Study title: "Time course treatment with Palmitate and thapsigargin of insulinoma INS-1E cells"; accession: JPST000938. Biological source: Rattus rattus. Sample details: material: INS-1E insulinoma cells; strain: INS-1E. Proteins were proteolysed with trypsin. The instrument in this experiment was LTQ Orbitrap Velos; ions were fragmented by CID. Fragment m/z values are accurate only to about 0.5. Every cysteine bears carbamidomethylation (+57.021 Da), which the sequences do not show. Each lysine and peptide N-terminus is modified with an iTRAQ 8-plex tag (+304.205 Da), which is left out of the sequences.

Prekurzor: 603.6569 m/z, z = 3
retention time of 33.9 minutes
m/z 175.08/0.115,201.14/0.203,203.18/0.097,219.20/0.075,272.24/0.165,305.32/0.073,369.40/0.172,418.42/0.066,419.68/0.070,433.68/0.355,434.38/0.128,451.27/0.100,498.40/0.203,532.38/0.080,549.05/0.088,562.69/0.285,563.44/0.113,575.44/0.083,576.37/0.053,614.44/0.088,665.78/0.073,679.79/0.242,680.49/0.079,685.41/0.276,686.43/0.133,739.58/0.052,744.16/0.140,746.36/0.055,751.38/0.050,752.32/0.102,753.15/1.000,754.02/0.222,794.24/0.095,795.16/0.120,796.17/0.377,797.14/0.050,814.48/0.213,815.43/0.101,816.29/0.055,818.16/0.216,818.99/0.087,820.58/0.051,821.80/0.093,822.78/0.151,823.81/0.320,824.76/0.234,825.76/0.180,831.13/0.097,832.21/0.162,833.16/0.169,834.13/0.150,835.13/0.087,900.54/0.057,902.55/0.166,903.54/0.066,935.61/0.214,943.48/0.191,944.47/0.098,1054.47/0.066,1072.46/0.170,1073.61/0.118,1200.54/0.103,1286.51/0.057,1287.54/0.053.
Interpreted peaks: y1 = 175.08; b1++ = 369.40; b2++ = 433.68; y3 = 451.27; b3++ = 498.40; b4++ = 562.69; y4 = 614.44; b6++ = 679.79; y5 = 685.41; y5 isotope = 686.43; b7++ = 753.15; y6 = 814.48; y6 isotope = 815.43; b8++ = 818.16; y7 = 943.48; y7 isotope = 944.47; y8-H2O = 1054.47; y8 = 1072.46; y8 isotope = 1073.61
Putative peptide: KEEEAYFER, confident
Modified residues: only the fixed ones | Monoisotopic mass: 1807.9566 Da | Precursor error: -4.3 ppm | Matched intensity: 44% | Cleavages seen: 8 of 8 | Residues whose order the peaks leave open: none